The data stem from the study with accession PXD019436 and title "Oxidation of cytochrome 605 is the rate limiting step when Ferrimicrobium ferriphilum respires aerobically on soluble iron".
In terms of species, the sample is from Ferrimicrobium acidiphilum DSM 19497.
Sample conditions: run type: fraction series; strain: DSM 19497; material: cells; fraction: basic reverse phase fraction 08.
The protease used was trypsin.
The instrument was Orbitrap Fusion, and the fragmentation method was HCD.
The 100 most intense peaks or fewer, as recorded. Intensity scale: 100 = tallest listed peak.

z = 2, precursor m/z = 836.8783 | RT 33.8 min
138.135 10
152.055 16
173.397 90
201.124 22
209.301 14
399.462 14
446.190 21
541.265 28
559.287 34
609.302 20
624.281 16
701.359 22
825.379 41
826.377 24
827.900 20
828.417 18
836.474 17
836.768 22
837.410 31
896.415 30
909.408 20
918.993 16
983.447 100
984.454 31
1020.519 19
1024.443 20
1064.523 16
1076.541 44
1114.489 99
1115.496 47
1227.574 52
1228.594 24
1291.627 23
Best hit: SATDALMSASQ(deam)GFTQ(deam)R
ID confidence: high
Formula: C68H109N19O28S
Mass error: +0.6 ppm
Matched intensity: 48%
Bonds covered: 6 of 15
Order not shown by the fragments: S1-A5, S10-Q11, G12-R16
Fragment matches: 446.190 [b5], 541.265 [b6-H2O], 609.302 [y5], 825.379 [y7], 826.377 [y7 isotope], 896.415 [y8], 983.447 [y9], 984.454 [y9 isotope], 1114.489 [y10], 1115.496 [y10 isotope], 1227.574 [y11]